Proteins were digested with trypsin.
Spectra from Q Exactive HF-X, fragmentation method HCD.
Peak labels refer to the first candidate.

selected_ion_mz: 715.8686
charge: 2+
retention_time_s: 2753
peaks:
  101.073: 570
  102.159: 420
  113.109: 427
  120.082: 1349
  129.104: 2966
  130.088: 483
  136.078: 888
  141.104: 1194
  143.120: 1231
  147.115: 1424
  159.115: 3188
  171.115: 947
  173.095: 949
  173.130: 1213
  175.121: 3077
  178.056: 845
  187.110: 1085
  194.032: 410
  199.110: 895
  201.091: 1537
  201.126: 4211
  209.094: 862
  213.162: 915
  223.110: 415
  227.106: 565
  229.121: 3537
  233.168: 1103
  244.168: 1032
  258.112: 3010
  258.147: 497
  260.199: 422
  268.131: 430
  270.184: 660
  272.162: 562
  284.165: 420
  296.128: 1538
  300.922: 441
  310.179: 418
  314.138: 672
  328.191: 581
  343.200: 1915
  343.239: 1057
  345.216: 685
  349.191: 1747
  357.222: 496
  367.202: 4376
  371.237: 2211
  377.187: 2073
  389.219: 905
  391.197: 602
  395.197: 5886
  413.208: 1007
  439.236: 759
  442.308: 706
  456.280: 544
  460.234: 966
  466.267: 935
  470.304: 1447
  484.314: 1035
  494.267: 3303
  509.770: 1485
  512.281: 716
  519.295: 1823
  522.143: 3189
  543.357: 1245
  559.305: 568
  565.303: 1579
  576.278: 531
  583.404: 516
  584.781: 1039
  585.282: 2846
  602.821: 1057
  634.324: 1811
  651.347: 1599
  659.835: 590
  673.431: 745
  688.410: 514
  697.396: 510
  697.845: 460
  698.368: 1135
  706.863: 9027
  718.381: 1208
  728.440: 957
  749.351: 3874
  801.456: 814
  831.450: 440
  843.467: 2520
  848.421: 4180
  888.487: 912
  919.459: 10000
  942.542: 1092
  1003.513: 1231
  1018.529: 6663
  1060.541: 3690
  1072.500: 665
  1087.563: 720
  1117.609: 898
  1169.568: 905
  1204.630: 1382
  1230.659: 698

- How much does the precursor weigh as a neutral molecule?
  Neutral mass = 2 × (m/z − 1.00728) = 1429.723 Da.

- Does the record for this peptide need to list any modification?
  No, nothing to report.

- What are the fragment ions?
  143.120 int VA-CO; 159.115 int SV-CO; 171.115 int VA; 175.121 y1; 187.110 int SV; 199.110 a2; 209.094 b2-H2O; 227.106 b2; 270.184 int VVA; 284.165 int PSV; 296.128 b3-H2O; 314.138 b3; 391.197 y3; 395.197 b4-H2O; 413.208 b4; 460.234 y8++; 494.267 b5-H2O; 509.770 y9++; 512.281 b5; 519.295 y4; 559.305 y10++; 565.303 b6-H2O; 602.821 y11++; 634.324 y5; 651.347 y12++; 706.863 prec-H2O++; 749.351 y6; 848.421 y7; 919.459 y8; 1018.529 y9; 1117.609 y10; 1204.630 y11

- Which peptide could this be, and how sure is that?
  EPSVVAVDDKTDR
Assignment confidence: almost certain

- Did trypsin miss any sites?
  The sequence shows 1: after K10.

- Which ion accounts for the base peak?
  The ion at m/z 919.459 is y8, corresponding to the last 8 residues (AVDDKTDR), charge 1+.

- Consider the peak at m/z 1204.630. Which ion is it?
  m/z 1204.630: y11, the last 11 residues (SVVAVDDKTDR), charge 1+.